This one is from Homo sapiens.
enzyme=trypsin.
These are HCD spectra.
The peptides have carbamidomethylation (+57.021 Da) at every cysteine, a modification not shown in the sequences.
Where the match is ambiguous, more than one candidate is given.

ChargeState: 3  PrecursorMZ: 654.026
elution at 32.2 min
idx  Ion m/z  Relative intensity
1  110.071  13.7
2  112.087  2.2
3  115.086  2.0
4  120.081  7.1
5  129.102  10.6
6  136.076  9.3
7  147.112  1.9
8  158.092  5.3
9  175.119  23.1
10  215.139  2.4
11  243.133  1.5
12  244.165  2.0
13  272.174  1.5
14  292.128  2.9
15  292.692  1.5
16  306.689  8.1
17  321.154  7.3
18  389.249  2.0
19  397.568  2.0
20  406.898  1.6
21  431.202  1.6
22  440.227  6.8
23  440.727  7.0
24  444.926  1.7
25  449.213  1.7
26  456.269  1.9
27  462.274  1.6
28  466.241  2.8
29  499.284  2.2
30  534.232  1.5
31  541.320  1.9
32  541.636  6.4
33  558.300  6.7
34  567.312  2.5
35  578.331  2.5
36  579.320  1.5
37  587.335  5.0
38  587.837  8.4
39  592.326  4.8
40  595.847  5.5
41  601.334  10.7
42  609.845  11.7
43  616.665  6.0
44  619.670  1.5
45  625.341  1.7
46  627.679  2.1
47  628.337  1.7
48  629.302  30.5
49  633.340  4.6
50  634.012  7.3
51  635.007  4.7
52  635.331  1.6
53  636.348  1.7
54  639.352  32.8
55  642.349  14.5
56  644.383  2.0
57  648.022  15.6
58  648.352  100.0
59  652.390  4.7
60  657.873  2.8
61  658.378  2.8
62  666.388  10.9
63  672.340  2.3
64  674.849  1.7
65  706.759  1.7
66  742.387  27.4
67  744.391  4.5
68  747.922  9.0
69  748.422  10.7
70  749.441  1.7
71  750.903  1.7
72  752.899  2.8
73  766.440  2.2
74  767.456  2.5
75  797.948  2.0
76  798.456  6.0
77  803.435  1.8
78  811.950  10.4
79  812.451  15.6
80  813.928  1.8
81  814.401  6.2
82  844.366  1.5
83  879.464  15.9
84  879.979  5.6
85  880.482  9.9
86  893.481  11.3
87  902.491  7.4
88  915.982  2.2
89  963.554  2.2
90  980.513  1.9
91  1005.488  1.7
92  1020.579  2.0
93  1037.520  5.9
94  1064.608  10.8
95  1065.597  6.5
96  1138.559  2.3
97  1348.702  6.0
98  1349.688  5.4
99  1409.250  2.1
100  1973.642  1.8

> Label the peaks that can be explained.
{"110.071": "imm(H)", "112.087": "imm(R-NH3)", "136.076": "imm(Y)", "158.092": "y1-NH3", "175.119": "y1", "215.139": "int. IT", "272.174": "a2", "292.128": "int. YQ", "306.689": "b4 2+", "321.154": "y2-NH3", "440.227": "y6 2+", "440.727": "y6 2+ M+1", "449.213": "y3-NH3", "456.269": "b3", "462.274": "b7 2+", "466.241": "y3", "541.320": "b9 2+", "601.334": "b10-NH3 2+", "609.845": "b10 2+", "629.302": "y4", "648.022": "precursor-H2O 3+", "648.352": "precursor-NH3 3+", "657.873": "b11-NH3 2+", "658.378": "b11-NH3 2+ M+1", "666.388": "b11 2+", "674.849": "y11 2+", "742.387": "y5", "744.391": "y12-NH3 2+", "747.922": "b12 2+", "748.422": "b12 2+ M+1", "752.899": "y12 2+", "803.435": "b13-NH3 2+", "811.950": "b13 2+", "812.451": "b13 2+ M+1", "893.481": "b14 2+", "963.554": "b8-NH3", "1037.520": "y8", "1064.608": "b9-NH3", "1138.559": "y9", "1348.702": "y11"}

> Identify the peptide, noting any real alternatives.
LWRRPITGTHLYQYR
P(correct): 0.99
Next best: none

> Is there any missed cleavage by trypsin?
Cleavage was missed after R3, for a total of 1.